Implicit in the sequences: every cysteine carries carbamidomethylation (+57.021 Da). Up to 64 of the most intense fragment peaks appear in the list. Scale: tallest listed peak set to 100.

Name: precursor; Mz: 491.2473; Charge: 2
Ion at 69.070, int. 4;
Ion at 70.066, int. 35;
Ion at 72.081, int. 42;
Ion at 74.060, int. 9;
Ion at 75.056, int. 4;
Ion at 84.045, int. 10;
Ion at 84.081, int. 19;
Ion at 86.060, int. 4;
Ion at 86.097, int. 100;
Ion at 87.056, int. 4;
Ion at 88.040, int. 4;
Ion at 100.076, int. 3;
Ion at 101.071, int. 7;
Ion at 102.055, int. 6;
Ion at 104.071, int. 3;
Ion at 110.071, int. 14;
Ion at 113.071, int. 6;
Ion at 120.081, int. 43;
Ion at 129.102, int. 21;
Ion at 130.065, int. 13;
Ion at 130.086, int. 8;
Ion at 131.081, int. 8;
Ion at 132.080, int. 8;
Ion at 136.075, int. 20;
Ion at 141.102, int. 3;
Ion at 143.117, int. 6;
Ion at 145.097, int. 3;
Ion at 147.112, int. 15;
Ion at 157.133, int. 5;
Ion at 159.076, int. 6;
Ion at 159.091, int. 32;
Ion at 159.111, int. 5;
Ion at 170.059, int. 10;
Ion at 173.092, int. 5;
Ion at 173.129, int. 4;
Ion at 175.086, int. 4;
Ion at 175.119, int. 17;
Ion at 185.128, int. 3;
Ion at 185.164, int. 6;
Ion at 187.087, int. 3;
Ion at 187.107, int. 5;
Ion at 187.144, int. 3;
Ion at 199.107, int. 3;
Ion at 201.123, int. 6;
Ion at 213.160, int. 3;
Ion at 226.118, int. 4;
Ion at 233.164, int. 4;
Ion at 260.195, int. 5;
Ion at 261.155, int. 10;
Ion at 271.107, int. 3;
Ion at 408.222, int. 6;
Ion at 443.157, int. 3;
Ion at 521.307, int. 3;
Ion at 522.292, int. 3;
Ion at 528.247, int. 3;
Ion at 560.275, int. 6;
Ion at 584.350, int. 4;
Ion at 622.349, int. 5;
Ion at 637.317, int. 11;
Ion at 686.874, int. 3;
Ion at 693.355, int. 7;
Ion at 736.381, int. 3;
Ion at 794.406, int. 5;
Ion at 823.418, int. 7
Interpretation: GTSVDDFLK
Confidence: 0.95
Modifications: none
Calculated mass: 980.4815 Da
Matched intensity: 48%
Bond coverage: 6 of 8
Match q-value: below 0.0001
From protein: RIMS-binding protein 2 (Rimbp2, Q80U40)
Fragment ions:
- imm(V), 72.081
- imm(T), 74.060
- imm(K-NH3), 84.081
- imm(L/I), 86.097
- imm(D), 88.040
- imm(F), 120.081
- y1-H2O+, 129.102
- y1-NH3+, 130.086
- a2+, 131.081
- y1+, 147.112
- b2+, 159.076
- y2+, 260.195
- y4+, 522.292
- y5+, 637.317
- y6+, 736.381
- y7+, 823.418

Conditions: The biological source of the sample is Mus musculus. Proteolytic enzyme: trypsin. Acquisition: HCD on Q Exactive.